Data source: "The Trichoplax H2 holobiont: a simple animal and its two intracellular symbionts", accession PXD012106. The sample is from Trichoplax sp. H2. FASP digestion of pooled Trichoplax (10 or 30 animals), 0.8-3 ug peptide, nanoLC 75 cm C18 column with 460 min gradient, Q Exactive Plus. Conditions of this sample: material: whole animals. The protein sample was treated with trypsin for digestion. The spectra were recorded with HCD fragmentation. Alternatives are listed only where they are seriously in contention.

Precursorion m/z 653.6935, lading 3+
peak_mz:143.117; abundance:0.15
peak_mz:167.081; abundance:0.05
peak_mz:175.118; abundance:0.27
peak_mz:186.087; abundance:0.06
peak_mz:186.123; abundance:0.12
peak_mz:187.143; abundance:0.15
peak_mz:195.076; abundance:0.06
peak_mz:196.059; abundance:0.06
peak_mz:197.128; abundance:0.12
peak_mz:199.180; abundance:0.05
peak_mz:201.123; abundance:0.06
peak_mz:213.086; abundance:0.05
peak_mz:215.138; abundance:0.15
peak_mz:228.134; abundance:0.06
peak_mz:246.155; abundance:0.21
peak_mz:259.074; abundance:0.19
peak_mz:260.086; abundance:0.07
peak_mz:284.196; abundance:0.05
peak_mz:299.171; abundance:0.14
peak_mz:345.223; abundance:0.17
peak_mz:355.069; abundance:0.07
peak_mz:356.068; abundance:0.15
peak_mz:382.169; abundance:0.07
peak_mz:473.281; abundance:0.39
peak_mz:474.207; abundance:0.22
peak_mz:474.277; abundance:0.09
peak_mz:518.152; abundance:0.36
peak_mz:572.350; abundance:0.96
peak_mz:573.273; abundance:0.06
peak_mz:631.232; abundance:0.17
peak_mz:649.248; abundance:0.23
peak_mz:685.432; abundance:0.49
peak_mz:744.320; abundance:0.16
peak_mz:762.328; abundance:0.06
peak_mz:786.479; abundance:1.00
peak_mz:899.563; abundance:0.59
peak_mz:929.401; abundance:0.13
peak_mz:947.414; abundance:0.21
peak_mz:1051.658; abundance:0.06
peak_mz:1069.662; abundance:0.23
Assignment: EM(ox)SGDLLQGLLTLVQVAR, 99%
PTMs: oxidation on M2
Chemical formula: C84H147N23O28S
Monoisotopic mass: 1958.0507 Da
Precursor error: +4.1 ppm
Bonds covered: 12 of 17
Order not fixed by the main ion series: E1-L6
Fragment assignments: {"175.12": "y1", "186.09": "internal-QG", "187.14": "internal-LT-CO", "197.13": "internal-LT-H2O", "213.09": "b2-CH4SO", "215.14": "internal-LT", "228.13": "internal-VQ", "246.16": "y2", "259.07": "b2-H2O", "260.09": "internal-SGD", "284.20": "internal-GLL", "299.17": "internal-LQG", "345.22": "y3", "473.28": "y4", "518.15": "b5-H2O", "572.35": "y5", "631.23": "b6-H2O", "649.25": "b6", "685.43": "y6", "744.32": "b7-H2O", "762.33": "b7", "786.48": "y7", "899.56": "y8", "929.40": "b9-H2O", "947.41": "b9", "1051.66": "y10-H2O", "1069.66": "y10"}